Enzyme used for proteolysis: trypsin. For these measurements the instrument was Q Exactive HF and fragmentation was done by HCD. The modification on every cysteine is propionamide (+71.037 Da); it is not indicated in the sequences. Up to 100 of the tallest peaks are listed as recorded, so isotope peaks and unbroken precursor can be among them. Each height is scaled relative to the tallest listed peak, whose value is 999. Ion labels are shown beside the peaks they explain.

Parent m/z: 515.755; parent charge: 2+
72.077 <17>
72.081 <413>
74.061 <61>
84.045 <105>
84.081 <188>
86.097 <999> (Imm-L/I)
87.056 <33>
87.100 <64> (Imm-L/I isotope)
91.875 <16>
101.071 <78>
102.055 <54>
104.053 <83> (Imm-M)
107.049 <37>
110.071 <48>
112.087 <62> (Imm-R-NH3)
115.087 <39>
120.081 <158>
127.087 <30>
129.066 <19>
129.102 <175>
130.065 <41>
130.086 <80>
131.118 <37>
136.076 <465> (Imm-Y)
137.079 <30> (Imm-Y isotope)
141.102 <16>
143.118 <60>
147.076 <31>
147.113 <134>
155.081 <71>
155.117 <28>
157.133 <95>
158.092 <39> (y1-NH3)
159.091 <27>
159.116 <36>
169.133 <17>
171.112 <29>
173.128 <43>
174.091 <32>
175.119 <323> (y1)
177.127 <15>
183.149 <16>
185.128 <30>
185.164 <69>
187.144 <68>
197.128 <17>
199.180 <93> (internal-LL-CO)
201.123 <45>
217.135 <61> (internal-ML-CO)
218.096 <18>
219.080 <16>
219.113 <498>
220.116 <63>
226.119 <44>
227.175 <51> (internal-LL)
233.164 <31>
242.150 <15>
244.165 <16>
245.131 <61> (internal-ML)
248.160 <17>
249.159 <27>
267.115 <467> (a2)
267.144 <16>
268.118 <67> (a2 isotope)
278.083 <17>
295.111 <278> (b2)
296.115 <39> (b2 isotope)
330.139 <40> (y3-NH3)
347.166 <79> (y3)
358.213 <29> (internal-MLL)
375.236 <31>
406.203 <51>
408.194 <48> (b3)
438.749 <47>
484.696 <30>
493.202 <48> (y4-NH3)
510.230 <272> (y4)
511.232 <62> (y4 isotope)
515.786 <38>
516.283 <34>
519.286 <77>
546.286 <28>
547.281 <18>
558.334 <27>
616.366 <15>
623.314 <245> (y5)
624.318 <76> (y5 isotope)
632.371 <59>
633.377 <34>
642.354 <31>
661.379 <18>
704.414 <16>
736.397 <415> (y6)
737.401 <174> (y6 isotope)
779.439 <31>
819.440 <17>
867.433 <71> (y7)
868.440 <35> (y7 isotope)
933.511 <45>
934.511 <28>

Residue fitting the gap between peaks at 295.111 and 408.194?
The difference is 113.083, which corresponds to leucine or isoleucine (L/I), residue mass 113.084.

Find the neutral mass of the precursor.
Mass (neutral) 1029.495 Da, computed as (m/z − 1.00728) × 2.

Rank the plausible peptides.
YMLLYGDR - firm, 99%

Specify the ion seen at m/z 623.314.
The m/z 623.314 peak is y5, meaning the last 5 residues (LYGDR), charge 1+.